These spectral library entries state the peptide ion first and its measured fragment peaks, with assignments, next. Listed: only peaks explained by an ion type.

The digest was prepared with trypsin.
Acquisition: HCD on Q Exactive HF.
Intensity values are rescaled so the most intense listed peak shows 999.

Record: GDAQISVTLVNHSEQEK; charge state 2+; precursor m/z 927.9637
-----
129.102 [233] <y1-H2O>
130.086 [78] <y1-NH3>
147.113 [135] <y1>
200.103 [556] <int AQ>
244.093 [499] <b3>
252.108 [189] <int NH>
329.181 [85] <int QIS>
354.138 [281] <b4-H2O>
372.149 [445] <b4>
457.240 [79] <a5>
485.232 [98] <b5>
620.289 [292] <y5>
685.845 [95] <y12^2>
757.342 [287] <y6>
854.361 [110] <y7-NH3>
871.395 [498] <y7>
970.457 [365] <y8>
1083.543 [300] <y9>
1166.572 [87] <y10-H2O>
1167.561 [125] <y10-NH3>
1184.591 [749] <y10>
1265.650 [76] <y11-H2O>
1283.673 [337] <y11>
1370.689 [999] <y12>
1483.796 [279] <y13>
-----
Confidence: very strong, 99%